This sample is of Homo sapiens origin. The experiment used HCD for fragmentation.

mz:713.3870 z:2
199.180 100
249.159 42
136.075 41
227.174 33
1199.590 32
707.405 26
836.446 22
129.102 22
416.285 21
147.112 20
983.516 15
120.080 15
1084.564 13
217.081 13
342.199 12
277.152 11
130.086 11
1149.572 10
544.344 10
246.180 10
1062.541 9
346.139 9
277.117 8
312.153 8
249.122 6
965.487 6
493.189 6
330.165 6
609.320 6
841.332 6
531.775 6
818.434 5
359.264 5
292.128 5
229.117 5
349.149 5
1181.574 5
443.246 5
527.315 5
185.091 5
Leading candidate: LLDTFEYQGLVK
Certainty: 0.90
Elemental formula: C67H104N14O20
Calculated monoisotopic mass: 1424.7551 Da
Precursor error: +3.0 ppm
Cleavages seen: 10 of 11
Protein match: Centromere protein V (CENPV, Q7Z7K6)
Precursor neutral mass: 1424.759 Da
Order taken from the database: none
What each peak is:
immonium F: 120.080
y1-H2O: 129.102
y1-NH3: 130.086
immonium Y: 136.075
y1: 147.112
a2: 199.180
int DT: 217.081
b2: 227.174
int LD: 229.117
y2: 246.180
int TF: 249.122
int FE: 277.117
int YQ: 292.128
int LDT-H2O: 312.153
int LDT: 330.165
b3: 342.199
int YQG: 349.149
y3: 359.264
y4: 416.285
b4: 443.246
int DTFE: 493.189
y5-NH3: 527.315
y5: 544.344
y6: 707.405
y7-H2O: 818.434
y7: 836.446
y8: 983.516
y9: 1084.564
y10-H2O: 1181.574
y10: 1199.590